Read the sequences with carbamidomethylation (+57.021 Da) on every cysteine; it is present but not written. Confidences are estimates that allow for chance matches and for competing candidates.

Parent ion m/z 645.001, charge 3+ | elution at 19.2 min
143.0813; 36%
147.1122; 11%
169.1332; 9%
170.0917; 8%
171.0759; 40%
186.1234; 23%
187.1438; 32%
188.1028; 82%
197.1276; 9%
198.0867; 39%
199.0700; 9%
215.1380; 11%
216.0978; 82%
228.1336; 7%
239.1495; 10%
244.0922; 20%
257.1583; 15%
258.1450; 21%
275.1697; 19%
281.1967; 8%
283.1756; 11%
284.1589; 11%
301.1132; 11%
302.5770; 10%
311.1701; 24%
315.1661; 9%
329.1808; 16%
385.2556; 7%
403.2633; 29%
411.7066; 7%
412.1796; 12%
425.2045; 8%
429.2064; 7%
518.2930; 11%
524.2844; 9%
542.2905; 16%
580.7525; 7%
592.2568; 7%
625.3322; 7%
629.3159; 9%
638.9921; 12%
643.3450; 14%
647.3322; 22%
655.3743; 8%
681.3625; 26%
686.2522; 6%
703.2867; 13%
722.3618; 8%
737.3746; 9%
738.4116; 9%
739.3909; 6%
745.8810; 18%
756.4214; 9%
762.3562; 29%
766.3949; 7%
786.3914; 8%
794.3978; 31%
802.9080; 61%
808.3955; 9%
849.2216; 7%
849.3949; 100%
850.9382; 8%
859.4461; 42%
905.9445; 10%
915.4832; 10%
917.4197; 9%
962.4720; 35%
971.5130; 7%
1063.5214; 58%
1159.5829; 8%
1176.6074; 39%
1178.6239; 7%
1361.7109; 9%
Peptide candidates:
#1 NTINEGKLTISDEDKQK [99%]
PTMs: none; Molecular formula: C80H137N23O32; Theoretical neutral mass: 1931.9800 Da; Bond coverage: 14 of 16; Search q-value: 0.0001; Source protein: Endoplasmic reticulum chaperone BIP (ASPBRDRAFT_54786, A0A1L9UND1); Position in protein: 549-565; Species: Aspergillus brasiliensis; Precursor neutral mass: 1931.981 Da
Peak labels: y1 = 147.1122 | y2 = 275.1697 | y3 = 403.2633 | y4 = 518.2930 | y5 = 647.3322 | y6 = 762.3562 | y7 = 849.3949 | y7++ = 425.2045 | y8 = 962.4720 | y9 = 1063.5214 | y10 = 1176.6074 | y12 = 1361.7109 | y12++ = 681.3625 | y13++ = 745.8810 | y14++ = 802.9080 | y15++ = 859.4461 | b2 = 216.0978 | b3 = 329.1808 | b9 = 971.5130 | y2-H2O = 257.1583 | y2-NH3 = 258.1450 | y3-H2O = 385.2556 | y5-H2O = 629.3159 | y5-H2O++ = 315.1661 | y10-NH3 = 1159.5829 | y13-NH3++ = 737.3746 | y14-NH3++ = 794.3978 | y15-NH3++ = 850.9382 | b2-H2O = 198.0867 | b2-NH3 = 199.0700 | b3-H2O = 311.1701 | a2 = 188.1028 | prec-H2O+++ = 638.9921 | internal GK = 186.1234 | internal TI-CO = 187.1438 | internal TI-H2O = 197.1276 | internal TI = 215.1380 | internal IN = 228.1336 | internal NE = 244.0922 | internal NEG = 301.1132 | internal NEGK = 429.2064

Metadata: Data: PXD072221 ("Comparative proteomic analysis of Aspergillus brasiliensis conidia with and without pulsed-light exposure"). The sample derives from Aspergillus brasiliensis CBS 101740. Sample conditions: strain: CBS 101740; material: conidia; treatment: pulsed light; dose: 1.24 J/cm2. Enzymatic digestion was performed using trypsin. The spectra were recorded on Q Exactive HF.